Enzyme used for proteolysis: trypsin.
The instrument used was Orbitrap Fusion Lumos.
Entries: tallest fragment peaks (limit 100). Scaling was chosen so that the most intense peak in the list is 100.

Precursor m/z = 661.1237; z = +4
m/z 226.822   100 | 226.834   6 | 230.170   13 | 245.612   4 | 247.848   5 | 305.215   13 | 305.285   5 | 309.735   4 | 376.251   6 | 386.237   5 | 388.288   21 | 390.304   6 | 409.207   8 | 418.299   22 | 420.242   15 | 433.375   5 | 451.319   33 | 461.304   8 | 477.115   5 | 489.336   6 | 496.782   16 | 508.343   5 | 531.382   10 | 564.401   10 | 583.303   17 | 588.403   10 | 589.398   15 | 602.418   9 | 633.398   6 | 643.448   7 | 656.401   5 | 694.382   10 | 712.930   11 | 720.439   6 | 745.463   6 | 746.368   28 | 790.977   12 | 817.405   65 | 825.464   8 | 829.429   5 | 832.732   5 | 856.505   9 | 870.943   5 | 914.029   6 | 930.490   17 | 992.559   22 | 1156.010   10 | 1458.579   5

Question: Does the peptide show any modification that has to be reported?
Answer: Yes. Mods: a TMTpro tag on the N-terminus, a TMTpro tag on K9 and a TMTpro tag on K15.

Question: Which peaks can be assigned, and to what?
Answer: 451.319 (y1 +K[TMTpro]) | 564.401 (y2 +L) | 992.559 (y6) | 496.782 (y6 2+) | 712.930 (y7 2+ +K[TMTpro]) | 790.977 (y9 2+ +GV) | 856.505 (y10 2+ +M) | 420.242 (b1 +[TMTpro]-D) | 583.303 (b2 +Y) | 746.368 (b3 +Y) | 817.405 (b4 +A) | 930.490 (b5 +I) | 825.464 (b9 2+) | 589.398 (internal GVK[TMTpro]) | 720.439 (internal MGVK[TMTpro]) | 305.215 (tag ion)

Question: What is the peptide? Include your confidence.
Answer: [TMTpro]-DYYAIMGVK[TMTpro]PTDDLK[TMTpro] (almost certain)

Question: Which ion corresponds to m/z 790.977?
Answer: The annotation at m/z 790.977 is y9 2+, which stands for the last 9 residues (GVKPTDDLK), charge 2+.

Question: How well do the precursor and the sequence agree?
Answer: The expected m/z is 661.1236, making the error +0.1 ppm.

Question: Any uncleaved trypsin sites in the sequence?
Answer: There are none.